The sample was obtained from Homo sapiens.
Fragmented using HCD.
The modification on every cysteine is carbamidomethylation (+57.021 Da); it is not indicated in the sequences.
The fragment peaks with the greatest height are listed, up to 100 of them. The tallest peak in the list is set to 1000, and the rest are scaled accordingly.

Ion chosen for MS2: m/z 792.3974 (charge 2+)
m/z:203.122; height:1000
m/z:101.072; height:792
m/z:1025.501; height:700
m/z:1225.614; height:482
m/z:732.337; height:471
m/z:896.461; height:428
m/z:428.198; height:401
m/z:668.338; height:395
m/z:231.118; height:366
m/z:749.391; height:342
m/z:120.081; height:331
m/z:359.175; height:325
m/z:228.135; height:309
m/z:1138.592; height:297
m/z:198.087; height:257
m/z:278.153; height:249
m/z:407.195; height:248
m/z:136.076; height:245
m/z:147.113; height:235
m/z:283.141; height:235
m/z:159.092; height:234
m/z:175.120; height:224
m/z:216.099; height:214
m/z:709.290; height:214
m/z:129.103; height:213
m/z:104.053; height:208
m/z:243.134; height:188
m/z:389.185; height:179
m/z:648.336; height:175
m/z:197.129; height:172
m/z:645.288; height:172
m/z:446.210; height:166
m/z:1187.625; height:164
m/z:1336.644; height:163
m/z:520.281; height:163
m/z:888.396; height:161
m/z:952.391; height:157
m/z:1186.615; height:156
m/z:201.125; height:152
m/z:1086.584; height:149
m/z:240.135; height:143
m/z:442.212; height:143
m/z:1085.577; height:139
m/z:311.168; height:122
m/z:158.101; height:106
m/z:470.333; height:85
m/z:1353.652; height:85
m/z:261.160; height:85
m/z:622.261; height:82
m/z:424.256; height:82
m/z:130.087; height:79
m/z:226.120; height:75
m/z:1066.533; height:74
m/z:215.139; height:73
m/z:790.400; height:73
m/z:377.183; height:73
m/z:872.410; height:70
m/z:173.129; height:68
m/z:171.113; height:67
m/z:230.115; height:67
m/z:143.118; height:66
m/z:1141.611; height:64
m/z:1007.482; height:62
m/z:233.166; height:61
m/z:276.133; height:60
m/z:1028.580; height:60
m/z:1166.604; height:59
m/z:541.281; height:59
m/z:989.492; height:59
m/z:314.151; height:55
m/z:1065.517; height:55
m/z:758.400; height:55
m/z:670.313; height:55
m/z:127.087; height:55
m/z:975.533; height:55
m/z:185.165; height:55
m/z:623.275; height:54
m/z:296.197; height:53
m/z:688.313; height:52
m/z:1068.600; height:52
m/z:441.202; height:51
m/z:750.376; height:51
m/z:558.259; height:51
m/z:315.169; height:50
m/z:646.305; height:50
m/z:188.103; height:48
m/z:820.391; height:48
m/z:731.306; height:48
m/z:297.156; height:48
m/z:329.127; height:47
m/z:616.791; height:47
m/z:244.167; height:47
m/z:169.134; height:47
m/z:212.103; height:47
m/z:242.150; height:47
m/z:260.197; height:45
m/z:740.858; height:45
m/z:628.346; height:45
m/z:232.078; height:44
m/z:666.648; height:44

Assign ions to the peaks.
147.11 y1 +K; 278.15 y2 +M; 407.20 y3 +E; 520.28 y4 +I; 648.34 y5 +Q; 749.39 y6 +T; 896.46 y7 +F; 1025.50 y8 +E; 1138.59 y9 +I; 1225.61 y10 +S; 1353.65 y11 +Q; 231.12 b2 +MV; 359.18 b3 +Q; 446.21 b4 +S; 129.10 y1-H2O; 130.09 y1-NH3; 389.19 y3-H2O; 1007.48 y8-H2O; 1336.64 y11-NH3; 668.34 y11-H2O^2+; 428.20 b4-H2O; 541.28 b5-H2O; 670.31 b6-H2O; 203.12 a2; 173.13 SI-CO internal; 188.10 QS-CO internal; 198.09 QS-H2O internal; 201.13 SI internal; 212.10 TQ-H2O internal; 215.14 IE-CO internal; 216.10 QS internal; 228.14 VQ internal; 230.12 TQ internal; 242.15 QI internal; 243.13 IE internal; 297.16 VQS-H2O internal; 315.17 VQS internal; 377.18 FTQ internal; 101.07 imm Q; 104.05 imm M; 120.08 imm F

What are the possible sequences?
1) MVQSIEFTQIEMK	very high, 99%

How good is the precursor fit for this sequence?
m/z (calc) = 792.3940; error = +4.3 ppm.

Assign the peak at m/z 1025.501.
It is y8 at m/z 1025.501: the last 8 residues (EFTQIEMK), charge 1+.